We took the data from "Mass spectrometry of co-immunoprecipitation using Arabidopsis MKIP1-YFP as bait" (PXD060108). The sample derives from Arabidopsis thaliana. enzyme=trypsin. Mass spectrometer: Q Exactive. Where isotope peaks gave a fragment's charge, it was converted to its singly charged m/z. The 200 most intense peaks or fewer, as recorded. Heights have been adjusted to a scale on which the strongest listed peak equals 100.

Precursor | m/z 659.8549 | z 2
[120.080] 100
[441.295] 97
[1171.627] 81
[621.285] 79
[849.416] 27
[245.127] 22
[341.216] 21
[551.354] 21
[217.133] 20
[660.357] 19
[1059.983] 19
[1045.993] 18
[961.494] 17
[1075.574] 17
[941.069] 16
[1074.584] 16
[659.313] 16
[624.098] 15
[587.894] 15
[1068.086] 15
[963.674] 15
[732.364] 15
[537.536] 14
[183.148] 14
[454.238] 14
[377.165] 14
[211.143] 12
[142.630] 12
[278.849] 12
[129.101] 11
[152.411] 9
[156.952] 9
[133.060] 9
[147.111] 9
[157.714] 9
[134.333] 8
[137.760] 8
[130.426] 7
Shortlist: {"FPLLNLPFDDK": "firm"}
Mods: none
Precursor error: -1.2 ppm
Backbone bonds with an ion: 6 of 10
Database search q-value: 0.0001
Precursor neutral mass: 1317.695 Da
Stretches of unproven order: L4-L6, P7-F8
Fragment ions: 120.080 -> immonium F, 129.101 -> y1-H2O, 147.111 -> y1, 183.148 -> PL-CO internal, 211.143 -> PL internal, 217.133 -> a2, 245.127 -> b2, 341.216 -> LLN internal, 377.165 -> y3, 551.354 -> PLLNL internal, 621.285 -> y5, 961.494 -> y8, 1074.584 -> y9, 1171.627 -> y10